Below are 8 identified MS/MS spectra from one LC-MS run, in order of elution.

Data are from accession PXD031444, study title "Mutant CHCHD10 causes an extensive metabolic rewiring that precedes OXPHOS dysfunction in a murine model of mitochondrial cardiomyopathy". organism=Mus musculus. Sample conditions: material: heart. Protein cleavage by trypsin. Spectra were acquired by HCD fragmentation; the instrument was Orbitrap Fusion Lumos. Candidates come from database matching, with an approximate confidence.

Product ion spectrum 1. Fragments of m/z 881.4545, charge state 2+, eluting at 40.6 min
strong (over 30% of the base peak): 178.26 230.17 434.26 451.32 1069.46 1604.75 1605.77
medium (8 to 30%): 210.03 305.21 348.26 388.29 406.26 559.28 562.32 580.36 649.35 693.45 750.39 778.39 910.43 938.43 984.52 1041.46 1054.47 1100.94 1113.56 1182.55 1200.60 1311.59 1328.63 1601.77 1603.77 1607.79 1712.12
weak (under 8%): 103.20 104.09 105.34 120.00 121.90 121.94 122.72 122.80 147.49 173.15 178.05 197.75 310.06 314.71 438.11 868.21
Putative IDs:
- (tmtpro)-EQSEC(cam)MLEK(tmtpro) - 0.99
PTMs: a TMTpro tag on the N-terminus, carbamidomethylation on C5 and a TMTpro tag on K9 | Chemical formula: C61[13C]14H126N14[15N]4O25S2 | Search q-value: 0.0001 | Neutral mass: 1760.894 Da
Peak labels: intact tag = 305.21; a1 = 406.26; b1 = 434.26; y1 = 451.32; b2 = 562.32; y2 = 580.36; b3 = 649.35; y3 = 693.45; a4 = 750.39; b4 = 778.39; b5 = 938.43; y5 = 984.52; a6 = 1041.46; b6 = 1069.46; y6 = 1113.56; b7 = 1182.55; y7 = 1200.60; b8 = 1311.59

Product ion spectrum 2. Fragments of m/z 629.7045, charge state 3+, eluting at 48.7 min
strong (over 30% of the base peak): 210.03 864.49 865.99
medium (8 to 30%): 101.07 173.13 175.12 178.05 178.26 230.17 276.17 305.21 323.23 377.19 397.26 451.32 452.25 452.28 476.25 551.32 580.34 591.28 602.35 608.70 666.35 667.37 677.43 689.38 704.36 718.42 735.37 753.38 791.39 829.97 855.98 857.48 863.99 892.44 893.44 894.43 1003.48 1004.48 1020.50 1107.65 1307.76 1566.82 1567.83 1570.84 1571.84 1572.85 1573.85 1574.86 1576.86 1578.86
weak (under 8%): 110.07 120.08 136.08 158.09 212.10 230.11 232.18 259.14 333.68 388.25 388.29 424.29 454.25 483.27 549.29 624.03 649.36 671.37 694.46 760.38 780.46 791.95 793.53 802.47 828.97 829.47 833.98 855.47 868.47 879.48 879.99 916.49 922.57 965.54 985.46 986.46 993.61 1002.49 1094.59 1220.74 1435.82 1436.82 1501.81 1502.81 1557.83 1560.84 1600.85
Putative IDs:
- (tmtpro)-FQSLNAEVSK(tmtpro)R - 0.99
PTMs: a TMTpro tag on the N-terminus and a TMTpro tag on K10 | Chemical formula: C71[13C]14H141N19[15N]4O24 | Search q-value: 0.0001 | Neutral mass: 1886.092 Da
Peak labels: imm. Q = 101.07; imm. F = 120.08; y1-NH3 = 158.09; y1 = 175.12; intact tag = 305.21; y4++ = 397.26; a1 = 424.29; b1 = 452.28; b2 = 580.34; y8-NH3++ = 602.35; parent-NH3+++ = 624.03; b3-H2O = 649.36; b3 = 667.37; y3-NH3 = 677.43; y3 = 694.46; y10++ = 718.42; b4 = 780.46; y4 = 793.53; y5 = 922.57; b6 = 965.54; y6 = 993.61; b7 = 1094.59; y7 = 1107.65; y8 = 1220.74; y9 = 1307.76; y10 = 1435.82; y10 M+1 = 1436.82

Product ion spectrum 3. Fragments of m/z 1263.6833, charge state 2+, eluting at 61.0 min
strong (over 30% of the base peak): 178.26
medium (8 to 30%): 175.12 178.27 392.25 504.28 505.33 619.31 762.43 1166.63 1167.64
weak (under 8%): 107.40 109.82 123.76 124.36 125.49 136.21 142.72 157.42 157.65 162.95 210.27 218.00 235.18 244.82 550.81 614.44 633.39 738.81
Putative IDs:
- (tmtpro)-SIQEIQELDK(tmtpro)DDESLR - 0.99
PTMs: a TMTpro tag on the N-terminus and a TMTpro tag on K10 | Chemical formula: C95[13C]14H182N24[15N]4O39 | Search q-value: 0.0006 | Neutral mass: 2525.352 Da
Peak labels: y1 = 175.12; b1 = 392.25; y4 = 504.28; b2 = 505.33; y5 = 619.31; b3 = 633.39; b4 = 762.43; y7 = 1166.63; b15-H2O++ = 1167.64

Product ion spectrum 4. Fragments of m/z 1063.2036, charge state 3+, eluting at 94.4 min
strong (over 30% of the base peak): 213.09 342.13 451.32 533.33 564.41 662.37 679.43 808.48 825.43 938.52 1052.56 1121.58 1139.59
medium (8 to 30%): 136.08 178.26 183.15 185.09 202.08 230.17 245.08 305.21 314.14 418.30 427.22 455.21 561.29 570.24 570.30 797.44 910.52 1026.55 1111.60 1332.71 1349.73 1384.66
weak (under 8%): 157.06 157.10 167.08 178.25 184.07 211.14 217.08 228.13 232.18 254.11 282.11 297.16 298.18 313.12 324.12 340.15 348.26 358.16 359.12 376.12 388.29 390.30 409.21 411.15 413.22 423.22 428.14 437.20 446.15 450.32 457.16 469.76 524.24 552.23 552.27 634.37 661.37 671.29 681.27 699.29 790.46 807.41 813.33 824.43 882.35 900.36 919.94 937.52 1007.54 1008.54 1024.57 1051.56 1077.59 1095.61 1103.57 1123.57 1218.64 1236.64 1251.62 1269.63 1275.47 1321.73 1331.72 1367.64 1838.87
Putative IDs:
- (tmtpro)-LDEYLNSPLPDEIDENSMEDIK(tmtpro) - 0.99
PTMs: a TMTpro tag on the N-terminus and a TMTpro tag on K22 | Chemical formula: C126[13C]14H221N27[15N]4O50S | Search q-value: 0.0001 | Neutral mass: 3186.589 Da
Peak labels: imm. Y = 136.08; internal SP-CO = 157.10; internal SP-H2O = 167.08; internal PL-CO = 183.15; internal NS-H2O = 184.07; internal SP = 185.09; internal NS = 202.08; internal PL = 211.14; internal PD = 213.09; internal DE-CO = 217.08; internal LN = 228.13; internal DE = 245.08; internal SPL = 298.18; intact tag = 305.21; internal PDE-H2O = 324.12; internal DEI-H2O = 340.15; internal PDE = 342.13; internal DEI = 358.16; internal DEN = 359.12; internal MED = 376.12; a1 = 390.30; b1 = 418.30; internal PLPD = 423.22; internal DENS = 446.15; y1 = 451.32; internal LPDE = 455.21; b2 = 533.33; internal PLPDE = 552.27; y2 = 564.41; internal PDEID = 570.24; a3 = 634.37; b3 = 662.37; y3 = 679.43; internal PDEIDE = 699.29; y4-H2O = 790.46; a4 = 797.44; y4 = 808.48; b4 = 825.43; a5 = 910.52; y13++ = 919.94; b5 = 938.52; y6-H2O = 1008.54; a6 = 1024.57; y6 = 1026.55; b6 = 1052.56; a7 = 1111.60; b7-H2O = 1121.58; y7-NH3 = 1123.57; b7 = 1139.59; b8-H2O = 1218.64; b8 = 1236.64; y8-H2O = 1251.62; y8 = 1269.63; a9 = 1321.73; b9-H2O = 1331.72; b9-NH3 = 1332.71; b9 = 1349.73; y9-NH3 = 1367.64; y9 = 1384.66; y13 = 1838.87

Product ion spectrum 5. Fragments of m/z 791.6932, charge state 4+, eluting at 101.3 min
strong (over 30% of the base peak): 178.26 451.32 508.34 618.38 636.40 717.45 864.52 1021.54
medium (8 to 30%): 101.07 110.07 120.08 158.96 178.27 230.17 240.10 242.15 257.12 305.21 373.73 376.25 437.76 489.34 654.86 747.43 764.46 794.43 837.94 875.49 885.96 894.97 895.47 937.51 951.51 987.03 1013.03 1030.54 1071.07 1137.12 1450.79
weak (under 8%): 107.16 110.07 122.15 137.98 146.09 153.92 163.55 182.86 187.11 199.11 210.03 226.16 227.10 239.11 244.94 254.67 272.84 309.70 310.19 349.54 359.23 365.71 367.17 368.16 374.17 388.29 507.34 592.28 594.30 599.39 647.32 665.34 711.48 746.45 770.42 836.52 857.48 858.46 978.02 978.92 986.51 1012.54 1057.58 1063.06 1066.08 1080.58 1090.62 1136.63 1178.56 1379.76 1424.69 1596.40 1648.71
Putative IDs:
- (tmtpro)-ALEVFPEFAAAHSNLASVLQQQGK(tmtpro) - 0.99
PTMs: a TMTpro tag on the N-terminus and a TMTpro tag on K24 | Chemical formula: C131[13C]14H229N33[15N]4O41 | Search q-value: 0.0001 | Neutral mass: 3162.744 Da
Peak labels: imm. Q = 101.07; imm. H = 110.07; imm. F = 120.08; internal SV = 187.11; internal PE-CO = 199.11; y1++ = 226.16; internal PE = 227.10; internal LQ = 242.15; y2++ = 254.67; internal QQ = 257.12; intact tag = 305.21; y3-NH3++ = 310.19; internal AAHS = 367.17; internal FPE = 374.17; b1 = 376.25; y1 = 451.32; b2 = 489.34; y2 = 508.34; b3 = 618.38; y3 = 636.40; b4 = 717.45; y4-H2O = 746.45; y4-NH3 = 747.43; y4 = 764.46; b12++ = 794.43; a5 = 836.52; b13++ = 837.94; y13++ = 857.48; b5 = 864.52; y5-NH3 = 875.49; b14-H2O++ = 885.96; b14++ = 894.97; b14++ M+1 = 895.47; b15++ = 951.51; b16-H2O++ = 978.02; b16++ = 987.03; b17-H2O++ = 1021.54; b17++ = 1030.54; b18-H2O++ = 1071.07; b7 = 1090.62; b19++ = 1136.63; b10 = 1379.76; b11 = 1450.79

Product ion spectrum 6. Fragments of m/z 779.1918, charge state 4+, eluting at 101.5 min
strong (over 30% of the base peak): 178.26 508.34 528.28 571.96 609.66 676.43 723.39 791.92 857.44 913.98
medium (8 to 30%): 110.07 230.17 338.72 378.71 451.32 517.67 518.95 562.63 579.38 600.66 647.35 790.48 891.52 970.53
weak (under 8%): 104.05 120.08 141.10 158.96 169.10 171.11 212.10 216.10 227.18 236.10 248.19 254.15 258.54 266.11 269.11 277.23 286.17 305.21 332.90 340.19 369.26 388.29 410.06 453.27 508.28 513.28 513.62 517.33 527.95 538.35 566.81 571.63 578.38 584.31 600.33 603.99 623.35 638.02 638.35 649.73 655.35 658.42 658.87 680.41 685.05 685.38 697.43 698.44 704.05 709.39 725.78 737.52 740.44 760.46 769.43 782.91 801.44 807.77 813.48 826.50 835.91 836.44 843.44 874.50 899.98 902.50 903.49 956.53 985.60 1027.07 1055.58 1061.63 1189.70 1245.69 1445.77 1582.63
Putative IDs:
- (tmtpro)-LARDEGWLAEHMLILGITNPAGK(tmtpro) - 0.99
PTMs: a TMTpro tag on the N-terminus and a TMTpro tag on K23 | Chemical formula: C128[13C]14H231N33[15N]4O38S | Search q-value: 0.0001 | Neutral mass: 3112.738 Da
Peak labels: imm. M = 104.05; imm. H = 110.07; internal PA-CO = 141.10; internal PA = 169.10; internal LG = 171.11; internal NP = 212.10; internal TN = 216.10; internal LI = 227.18; internal HM = 269.11; intact tag = 305.21; y4++ = 338.72; y1 = 451.32; y2 = 508.34; b11+++ = 528.28; b7++ = 566.81; b12+++ = 571.96; y3 = 579.38; b13+++ = 609.66; b8++ = 623.35; b14+++ = 647.35; y4-H2O = 658.42; b9++ = 658.87; y4 = 676.43; b15+++ = 685.05; b15+++ M+1 = 685.38; b16+++ = 704.05; b10++ = 723.39; b4 = 760.46; b11-H2O++ = 782.91; y5 = 790.48; b11++ = 791.92; b12++ = 857.44; y6-NH3 = 874.50; y6 = 891.52; b13++ = 913.98; b14++ = 970.53; b15++ = 1027.07; b16++ = 1055.58; y8 = 1061.63; b8 = 1245.69; b10 = 1445.77

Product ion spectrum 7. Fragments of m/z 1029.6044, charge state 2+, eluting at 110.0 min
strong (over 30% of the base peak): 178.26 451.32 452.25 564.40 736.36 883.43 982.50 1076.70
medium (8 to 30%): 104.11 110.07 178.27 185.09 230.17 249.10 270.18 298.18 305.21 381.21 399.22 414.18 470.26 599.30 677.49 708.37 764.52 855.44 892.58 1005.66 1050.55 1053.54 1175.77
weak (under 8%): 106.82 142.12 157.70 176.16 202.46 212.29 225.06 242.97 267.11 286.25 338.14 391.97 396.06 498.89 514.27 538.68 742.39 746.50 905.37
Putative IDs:
- (ac)-AALTAEHFVALQSLLK(tmtpro) - 0.99
PTMs: acetylation on the N-terminus and a TMTpro tag on K16 | Chemical formula: C89[13C]7H157N21[15N]2O26 | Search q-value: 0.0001 | Neutral mass: 2057.194 Da
Peak labels: imm. H = 110.07; b2 = 185.09; internal EH-H2O = 249.10; internal EH = 267.11; a3 = 270.18; b3 = 298.18; intact tag = 305.21; internal AEH = 338.14; b4-H2O = 381.21; b4 = 399.22; internal EHF = 414.18; y1 = 451.32; b5-H2O = 452.25; b5 = 470.26; y2 = 564.40; b6 = 599.30; y3 = 677.49; a7 = 708.37; b7 = 736.36; y4 = 764.52; a8 = 855.44; b8 = 883.43; y5 = 892.58; b9 = 982.50; y6 = 1005.66; b10 = 1053.54; y7 = 1076.70; y8 = 1175.77

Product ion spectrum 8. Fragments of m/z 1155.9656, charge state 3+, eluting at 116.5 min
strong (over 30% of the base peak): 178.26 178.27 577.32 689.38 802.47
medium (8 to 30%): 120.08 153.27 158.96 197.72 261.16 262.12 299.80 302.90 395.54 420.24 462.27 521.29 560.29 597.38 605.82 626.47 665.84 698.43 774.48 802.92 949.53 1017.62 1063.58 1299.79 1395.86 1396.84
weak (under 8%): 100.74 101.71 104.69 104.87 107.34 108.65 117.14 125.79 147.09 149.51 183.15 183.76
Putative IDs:
- (tmtpro)-DTPALFNFTTQELSSNPPLATILIPPHAR - 0.90
PTMs: a TMTpro tag on the N-terminus | Chemical formula: C152[13C]7H250N38[15N]2O46 | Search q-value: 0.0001 | Neutral mass: 3464.875 Da
Peak labels: imm. F = 120.08; internal LF = 261.16; internal FN = 262.12; b1 = 420.24; b2 = 521.29; y5-NH3 = 560.29; y5 = 577.32; b4 = 689.38; y13++ = 698.43; b5 = 802.47; b6 = 949.53; y9 = 1017.62; b7 = 1063.58